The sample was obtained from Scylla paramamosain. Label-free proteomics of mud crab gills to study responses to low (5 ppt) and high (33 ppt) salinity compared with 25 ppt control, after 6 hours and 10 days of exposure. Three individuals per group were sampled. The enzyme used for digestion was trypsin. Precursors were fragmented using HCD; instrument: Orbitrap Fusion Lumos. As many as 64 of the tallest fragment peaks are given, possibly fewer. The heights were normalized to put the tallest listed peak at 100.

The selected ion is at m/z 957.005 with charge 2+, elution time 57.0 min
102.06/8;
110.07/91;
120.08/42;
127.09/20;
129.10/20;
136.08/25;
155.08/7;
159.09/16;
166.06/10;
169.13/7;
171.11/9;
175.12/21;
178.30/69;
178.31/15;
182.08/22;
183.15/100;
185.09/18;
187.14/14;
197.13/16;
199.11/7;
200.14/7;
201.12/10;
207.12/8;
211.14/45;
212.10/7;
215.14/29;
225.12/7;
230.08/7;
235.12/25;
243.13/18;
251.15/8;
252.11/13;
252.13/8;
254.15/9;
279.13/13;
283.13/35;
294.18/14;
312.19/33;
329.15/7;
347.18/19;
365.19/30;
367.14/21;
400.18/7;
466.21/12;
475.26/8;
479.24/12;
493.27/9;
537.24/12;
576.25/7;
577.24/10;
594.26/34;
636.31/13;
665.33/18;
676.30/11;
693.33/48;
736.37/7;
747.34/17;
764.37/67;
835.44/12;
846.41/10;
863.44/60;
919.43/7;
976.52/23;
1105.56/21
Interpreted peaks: 182.08: y1 | 283.13: y2 | 493.27: y4 | 365.19: b3 | 479.24: b4 | 594.26: b5 | 693.33: b6 | 764.37: b7 | 863.44: b8 | 976.52: b9 | 1105.56: b10 | 475.26: y4-H2O | 347.18: b3-H2O | 576.25: b5-H2O | 577.24: b5-NH3 | 676.30: b6-NH3 | 747.34: b7-NH3 | 846.41: b8-NH3 | 200.14: a2 | 665.33: a6 | 736.37: a7 | 835.44: a8 | 171.11: int. VA | 183.15: int. PI-CO | 187.14: int. LT-CO | 197.13: int. LT-H2O | 199.11: int. TP | 211.14: int. PI | 215.14: int. LT | 225.12: int. LE-H2O | 230.08: int. ND | 243.13: int. LE | 251.15: int. LH | 252.11: int. HN | 294.18: int. TPI-H2O | 312.19: int. TPI | 329.15: int. NDV | 367.14: int. HND | 400.18: int. NDVA | 466.21: int. HNDV | 102.06: imm(E) | 110.07: imm(H) | 136.08: imm(Y)
Leading candidate: NLHNDVAVLELTTPITY - 99%
Formula: C86H137N21O28
Calculated monoisotopic mass: 1911.9942 Da
Cleavages seen: 11 of 16
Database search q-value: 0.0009
From protein: Peptidase S1 domain-containing protein (O3P69_016457, A0AAW0TGC7)
Location: 591-607
Taxon: Scylla paramamosain
Observed mass: 1911.995 Da
Specificity: one end was not made by the enzyme
Residues the ladder does not order: N1-H3, L11-T13, P14-I15